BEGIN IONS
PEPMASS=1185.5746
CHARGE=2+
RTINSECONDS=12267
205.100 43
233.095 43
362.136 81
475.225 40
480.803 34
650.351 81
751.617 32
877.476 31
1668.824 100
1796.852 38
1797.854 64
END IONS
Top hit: TMELVEGFEEQTVQVFENLK (confidence 0.90)
Mods: none | Precursor mass error: -4.8 ppm | Bonds covered: 6 of 19 | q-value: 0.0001 | Protein: RidA family protein (PA5339, Q9HTL9) | Measured neutral mass: 2369.135 Da | Residues the ladder does not order: T1-M2, E6-V13, Q14-V15, F16-K20
Fragment matches: y5 = 650.351, b3 = 362.136, y15 isotope = 1797.854, b2 = 233.095, a2 = 205.100, b4 = 475.225, y15 = 1796.852, y7 = 877.476

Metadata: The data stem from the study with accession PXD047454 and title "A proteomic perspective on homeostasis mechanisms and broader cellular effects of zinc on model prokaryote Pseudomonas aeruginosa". The analysed material came from Pseudomonas aeruginosa PAO1. The digestion used trypsin. Tandem mass spectra were obtained on Q Exactive.